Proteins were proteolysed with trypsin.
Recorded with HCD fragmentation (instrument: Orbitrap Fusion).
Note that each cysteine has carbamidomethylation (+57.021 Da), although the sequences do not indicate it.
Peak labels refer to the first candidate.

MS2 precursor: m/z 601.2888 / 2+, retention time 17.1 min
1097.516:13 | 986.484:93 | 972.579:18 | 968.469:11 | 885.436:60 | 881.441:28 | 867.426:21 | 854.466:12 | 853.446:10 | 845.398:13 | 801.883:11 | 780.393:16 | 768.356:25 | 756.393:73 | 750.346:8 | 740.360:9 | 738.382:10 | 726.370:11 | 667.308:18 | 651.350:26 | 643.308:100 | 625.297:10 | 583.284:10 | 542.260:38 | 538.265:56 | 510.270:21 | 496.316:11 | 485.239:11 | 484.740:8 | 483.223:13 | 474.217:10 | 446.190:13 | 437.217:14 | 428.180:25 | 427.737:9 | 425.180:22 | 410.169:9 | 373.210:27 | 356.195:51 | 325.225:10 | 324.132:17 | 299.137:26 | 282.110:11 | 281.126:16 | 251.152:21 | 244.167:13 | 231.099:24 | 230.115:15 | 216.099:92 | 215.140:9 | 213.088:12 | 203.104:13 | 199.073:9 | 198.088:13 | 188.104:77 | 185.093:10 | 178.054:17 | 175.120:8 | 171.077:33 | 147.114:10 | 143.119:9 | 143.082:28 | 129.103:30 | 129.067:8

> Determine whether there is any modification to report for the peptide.
No, none.

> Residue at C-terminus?
S, serine.

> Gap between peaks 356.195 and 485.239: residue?
They sit 129.044 apart, and that matches glutamate (E) (residue mass 129.043).

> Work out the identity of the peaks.
m/z 356.195: y3
m/z 485.239: y4
m/z 542.260: y5
m/z 643.308: y6
m/z 756.393: y7
m/z 885.436: y8
m/z 986.484: y9
m/z 216.099: b2
m/z 446.190: b4
m/z 625.297: y6-H2O
m/z 738.382: y7-H2O
m/z 867.426: y8-H2O
m/z 968.469: y9-H2O
m/z 484.740: y9-H2O++
m/z 198.088: b2-H2O
m/z 199.073: b2-NH3
m/z 299.137: b3-H2O
m/z 428.180: b4-H2O
m/z 483.223: b9-H2O++
m/z 188.104: a2
m/z 185.093: int TT-H2O
m/z 203.104: int TT
m/z 213.088: int TE-H2O
m/z 215.140: int IT
m/z 231.099: int TE
m/z 251.152: int HL
m/z 324.132: int GEH
m/z 425.180: int TGEH
m/z 437.217: int GEHL

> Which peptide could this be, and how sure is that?
NTTEITGEHLS
Reliability: 99%
Other contenders: -

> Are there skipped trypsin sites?
None were missed.

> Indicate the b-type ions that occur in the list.
b2 and b4.

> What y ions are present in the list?
y3, y4, y5, y6, y7, y8 and y9.